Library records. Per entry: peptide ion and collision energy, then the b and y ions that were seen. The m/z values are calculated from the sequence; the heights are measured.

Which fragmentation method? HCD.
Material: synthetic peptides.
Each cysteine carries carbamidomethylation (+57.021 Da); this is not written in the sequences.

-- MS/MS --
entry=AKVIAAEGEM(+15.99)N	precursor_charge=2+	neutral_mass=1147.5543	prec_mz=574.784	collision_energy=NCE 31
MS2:
280.096 999 = y2 / 133.061 889 = y1
412.292 649 = b4 / 200.139 539 = b2
483.329 500 = b5 / 869.473 480 = b9
554.366 410 = b6 / 683.409 400 = b7
737.277 400 = y7 / 299.208 390 = b3
666.240 370 = y6 / 466.160 320 = y4
595.203 270 = y5 / 1016.508 250 = b10
740.430 120 = b8 / 508.758 90 = b10^2
409.139 80 = y3 / 850.361 70 = y8
435.240 50 = b9^2 / 949.430 40 = y9

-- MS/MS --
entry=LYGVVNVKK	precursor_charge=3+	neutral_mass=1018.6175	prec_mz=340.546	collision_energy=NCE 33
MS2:
587.388 999 = y5 / 275.208 919 = y2
488.319 779 = y4 / 147.113 619 = y1
743.477 490 = y7 / 374.276 350 = y3
686.456 150 = y6 / 277.155 130 = b2
334.176 130 = b3 / 294.197 100 = y5^2
343.732 30 = y6^2 / 372.242 30 = y7^2

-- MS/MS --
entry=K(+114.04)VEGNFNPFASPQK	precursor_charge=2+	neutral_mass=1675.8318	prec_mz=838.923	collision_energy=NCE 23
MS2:
1335.633 999 = y12 / 1206.590 529 = y11
342.214 519 = b2 / 774.414 509 = y7
372.224 490 = y3 / 459.256 440 = y4
471.256 430 = b3 / 903.432 320 = b7
1305.622 270 = b11 / 1218.590 260 = b10
888.457 240 = y8 / 1035.526 200 = y9
789.389 150 = b6 / 530.293 130 = y5
642.321 120 = b5 / 1149.569 100 = y10
1434.701 80 = y13 / 528.278 70 = b4
1147.553 70 = b9 / 147.113 60 = y1
677.362 40 = y6 / 765.870 30 = b13^2

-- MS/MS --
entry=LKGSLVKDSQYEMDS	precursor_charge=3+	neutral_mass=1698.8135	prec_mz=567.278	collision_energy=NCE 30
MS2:
106.050 999 = y1 / 221.077 999 = y2
674.859 822 = b12^2 / 598.392 467 = b6
610.338 467 = b11^2 / 242.186 435 = b2
528.806 403 = b10^2 / 797.893 370 = b14^2
740.379 177 = b13^2 / 352.117 161 = y3
499.324 161 = b5 / 1056.605 113 = b10
386.240 81 = b4 / 726.487 48 = b7
1219.668 48 = b11 / 1348.711 48 = b12
299.208 32 = b3 / 841.514 32 = b8
421.261 16 = b8^2 / 464.777 16 = b9^2

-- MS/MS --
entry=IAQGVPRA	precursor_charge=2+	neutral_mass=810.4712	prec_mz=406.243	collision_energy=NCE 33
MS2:
499.299 999 = y5 / 627.357 769 = y6
698.394 719 = y7 / 343.209 529 = y3
185.128 160 = b2 / 442.277 80 = y4
246.156 60 = y2 / 349.701 30 = y7^2
313.187 20 = b3 / 314.182 10 = y6^2
370.208 10 = b4

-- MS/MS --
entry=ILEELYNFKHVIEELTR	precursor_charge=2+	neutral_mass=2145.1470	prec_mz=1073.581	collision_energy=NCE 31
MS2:
996.547 999 = y8 / 1385.754 590 = y11
1124.642 500 = y9 / 485.261 454 = b4
1548.817 454 = y12 / 760.420 409 = y6
859.488 409 = y7 / 960.497 363 = y15^2
1271.711 363 = y10 / 1386.742 318 = b11
227.175 272 = b2 / 831.454 272 = y13^2
895.975 272 = y14^2 / 356.218 227 = b3
647.336 227 = y5 / 175.119 182 = y1
518.293 182 = y4 / 774.912 182 = y12^2
1017.039 182 = y16^2 / 389.251 136 = y3
598.345 136 = b5 / 761.408 136 = b6
1661.901 136 = y13 / 276.167 91 = y2
693.380 91 = y11^2 / 1022.519 91 = b8
1499.826 91 = b12 / 1628.868 45 = b13
1790.944 45 = y14 / 1919.986 45 = y15

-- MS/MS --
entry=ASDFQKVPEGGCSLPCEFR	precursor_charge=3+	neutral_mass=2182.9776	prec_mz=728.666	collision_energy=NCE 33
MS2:
708.313 999 = y5 / 776.394 260 = b7
354.660 220 = y5^2 / 908.429 160 = y7
322.187 90 = y2 / 611.261 90 = y4
704.803 90 = y12^2 / 274.103 80 = b3
821.397 80 = y6 / 1408.598 80 = y12
1182.503 70 = y10 / 549.230 60 = b5
175.119 50 = y1 / 159.076 40 = b2
421.172 40 = b4 / 677.325 40 = b6
451.230 30 = y3 / 1002.489 30 = b9
1068.460 30 = y8 / 754.337 20 = y13^2
818.385 20 = y14^2 / 1116.532 20 = b11
1125.482 20 = y9 / 558.770 10 = b11^2
1311.546 10 = y11

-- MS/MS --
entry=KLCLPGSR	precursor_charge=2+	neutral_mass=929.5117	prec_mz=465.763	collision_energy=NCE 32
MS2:
689.340 999 = y6 / 802.424 619 = y7
416.225 529 = y4 / 529.309 220 = y5
242.186 70 = b2 / 175.119 60 = y1
402.217 40 = b3 / 515.301 40 = b4
319.172 20 = y3

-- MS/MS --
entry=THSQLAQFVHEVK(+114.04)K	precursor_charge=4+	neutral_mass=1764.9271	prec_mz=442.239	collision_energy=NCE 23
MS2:
564.812 999 = y8^2 / 600.330 749 = y9^2
454.204 729 = b4 / 567.289 649 = b5
500.782 509 = y7^2 / 319.666 170 = b6^2
377.714 170 = y5^2 / 284.148 130 = b5^2
427.248 130 = y6^2 / 638.326 130 = b6
239.114 110 = b2 / 656.872 90 = y10^2
754.421 90 = y5 / 617.362 60 = y4
376.877 40 = y8^3 / 400.556 40 = y9^3
488.319 40 = y3 / 227.606 30 = b4^2
389.251 30 = y2 / 766.384 30 = b7
853.489 30 = y6 / 147.113 20 = y1
244.663 20 = y3^2 / 326.146 20 = b3
383.696 20 = b7^2 / 334.191 10 = y7^3
509.947 10 = y12^3 / 555.634 10 = y13^3
1000.557 10 = y7

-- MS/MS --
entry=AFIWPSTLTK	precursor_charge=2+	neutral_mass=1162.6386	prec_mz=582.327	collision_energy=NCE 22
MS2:
646.377 999 = y6 / 832.456 799 = y7
219.113 480 = b2 / 332.197 390 = b3
945.540 330 = y8 / 473.274 310 = y8^2
518.276 180 = b4 / 416.732 100 = y7^2
546.808 40 = y9^2 / 549.324 20 = y5
323.692 10 = y6^2